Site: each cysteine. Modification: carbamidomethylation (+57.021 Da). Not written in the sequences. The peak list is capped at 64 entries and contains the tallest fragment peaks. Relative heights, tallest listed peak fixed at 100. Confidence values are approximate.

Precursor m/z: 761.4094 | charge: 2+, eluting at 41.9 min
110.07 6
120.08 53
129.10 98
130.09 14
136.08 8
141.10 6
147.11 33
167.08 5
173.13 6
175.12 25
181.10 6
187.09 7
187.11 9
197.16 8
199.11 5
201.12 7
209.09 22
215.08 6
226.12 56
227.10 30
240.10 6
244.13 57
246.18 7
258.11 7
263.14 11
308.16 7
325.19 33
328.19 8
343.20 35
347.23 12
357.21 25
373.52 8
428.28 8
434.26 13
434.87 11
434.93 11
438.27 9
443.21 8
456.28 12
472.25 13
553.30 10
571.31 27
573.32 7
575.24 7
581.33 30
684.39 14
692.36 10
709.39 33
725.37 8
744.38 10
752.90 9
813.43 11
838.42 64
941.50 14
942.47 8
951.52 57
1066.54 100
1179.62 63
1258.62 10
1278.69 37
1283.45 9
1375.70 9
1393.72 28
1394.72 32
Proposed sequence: KDVLDIEQFSTVK 0.99
Modifications: none | Formula: C68H112N16O23 | Theoretical neutral mass: 1520.8086 Da | Cleavages seen: 12 of 12 | Residues the ladder does not order: none
What each peak is:
| m/z | ion |
|---|---|
| 120.08 | immonium F |
| 129.10 | y1-H2O |
| 130.09 | y1-NH3 |
| 147.11 | y1 |
| 173.13 | int TV-CO |
| 201.12 | int TV |
| 226.12 | b2-H2O |
| 227.10 | b2-NH3 |
| 240.10 | int EQ-H2O |
| 244.13 | b2 |
| 246.18 | y2 |
| 258.11 | int EQ |
| 325.19 | b3-H2O |
| 328.19 | int DVL |
| 343.20 | b3 |
| 347.23 | y3 |
| 428.28 | a4 |
| 434.26 | y4 |
| 438.27 | b4-H2O |
| 443.21 | int DVLD |
| 456.28 | b4 |
| 553.30 | b5-H2O |
| 571.31 | b5 |
| 581.33 | y5 |
| 684.39 | b6 |
| 692.36 | y6-NH3 |
| 709.39 | y6 |
| 752.90 | precursor-NH3²⁺ |
| 813.43 | b7 |
| 838.42 | y7 |
| 941.50 | b8 |
| 951.52 | y8 |
| 1066.54 | y9 |
| 1179.62 | y10 |
| 1258.62 | b11-H2O |
| 1278.69 | y11 |
| 1375.70 | b12 |
| 1393.72 | y12 |
| 1394.72 | y12 isotope |

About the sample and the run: Sample species: Homo sapiens. Fragmentation: HCD.